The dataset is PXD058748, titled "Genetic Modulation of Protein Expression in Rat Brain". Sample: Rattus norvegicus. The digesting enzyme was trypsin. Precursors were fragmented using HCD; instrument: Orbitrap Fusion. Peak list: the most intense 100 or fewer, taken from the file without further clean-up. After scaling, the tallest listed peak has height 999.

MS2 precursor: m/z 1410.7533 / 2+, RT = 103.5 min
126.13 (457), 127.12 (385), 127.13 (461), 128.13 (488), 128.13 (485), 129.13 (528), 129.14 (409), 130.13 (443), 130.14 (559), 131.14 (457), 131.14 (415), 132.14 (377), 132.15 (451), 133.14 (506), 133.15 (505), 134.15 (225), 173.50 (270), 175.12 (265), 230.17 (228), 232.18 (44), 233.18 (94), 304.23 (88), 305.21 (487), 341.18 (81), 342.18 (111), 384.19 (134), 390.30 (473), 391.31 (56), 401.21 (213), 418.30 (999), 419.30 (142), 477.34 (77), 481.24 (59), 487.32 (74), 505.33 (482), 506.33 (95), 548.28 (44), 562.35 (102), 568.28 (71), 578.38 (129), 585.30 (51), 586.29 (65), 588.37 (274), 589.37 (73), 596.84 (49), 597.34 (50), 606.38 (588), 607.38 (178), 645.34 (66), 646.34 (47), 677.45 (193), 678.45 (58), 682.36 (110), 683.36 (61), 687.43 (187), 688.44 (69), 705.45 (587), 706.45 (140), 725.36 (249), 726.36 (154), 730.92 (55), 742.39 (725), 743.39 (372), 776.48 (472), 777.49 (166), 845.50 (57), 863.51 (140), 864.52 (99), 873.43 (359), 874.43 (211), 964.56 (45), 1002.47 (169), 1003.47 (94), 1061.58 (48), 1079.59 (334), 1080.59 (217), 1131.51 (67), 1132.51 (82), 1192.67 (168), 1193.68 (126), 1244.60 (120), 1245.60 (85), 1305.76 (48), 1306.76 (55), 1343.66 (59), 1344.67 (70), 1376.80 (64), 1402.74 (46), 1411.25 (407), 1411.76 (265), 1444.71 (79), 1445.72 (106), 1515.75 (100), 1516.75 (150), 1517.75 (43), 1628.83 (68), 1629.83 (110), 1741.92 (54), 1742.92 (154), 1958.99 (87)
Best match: [TMTpro]-LSTVASTDILATVLEEMPPFPER
Confidence: 99%
Elemental formula: C120[13C]7H207N27[15N]2O40S | Monoisotopic mass: 2819.4951 Da | Explained intensity: 89% | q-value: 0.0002 | Species: Rattus norvegicus | Precursor neutral mass: 2819.492 Da | Order not shown by the fragments: P21-E22
Fragment annotation: 175.12 y1 | 401.21 y3 | 548.28 y4 | 645.34 y5 | 742.39 y6 | 873.43 y7 | 1002.47 y8 | 1131.51 y9 | 1244.60 y10 | 1343.66 y11 | 1444.71 y12 | 1515.75 y13 | 1628.83 y14 | 1741.92 y15 | 418.30 b1 | 505.33 b2 | 606.38 b3 | 705.45 b4 | 776.48 b5 | 863.51 b6 | 964.56 b7 | 1079.59 b8 | 1192.67 b9 | 1305.76 b10 | 1376.80 b11 | 384.19 y3-NH3 | 725.36 y6-NH3 | 487.32 b2-H2O | 588.37 b3-H2O | 687.43 b4-H2O | 845.50 b6-H2O | 1061.58 b8-H2O | 390.30 a1 | 477.34 a2 | 578.38 a3 | 677.45 a4 | 342.18 int PPF | 568.28 int PPFPE | 305.21 intact tag | 126.13 reporter | 127.12 reporter | 127.13 reporter | 128.13 reporter | 128.13 reporter | 129.13 reporter | 129.14 reporter | 130.13 reporter | 130.14 reporter | 131.14 reporter | 131.14 reporter | 132.14 reporter | 132.15 reporter | 133.14 reporter | 133.15 reporter | 134.15 reporter | 391.31 a1 iso1 | 419.30 b1 iso1 | 506.33 b2 iso1 | 589.37 b3-H2O iso1 | 607.38 b3 iso1 | 646.34 y5 iso1 | 678.45 a4 iso1 | 688.44 b4-H2O iso1 | 706.45 b4 iso1 | 726.36 y6-NH3 iso1 | 743.39 y6 iso1 | 777.49 b5 iso1 | 864.52 b6 iso1 | 874.43 y7 iso1 | 1003.47 y8 iso1 | 1080.59 b8 iso1 | 1132.51 y9 iso1 | 1193.68 b9 iso1 | 1245.60 y10 iso1 | 1306.76 b10 iso1 | 1344.67 y11 iso1 | 1445.72 y12 iso1 | 1516.75 y13 iso1 | 1517.75 y13 iso2 | 1629.83 y14 iso1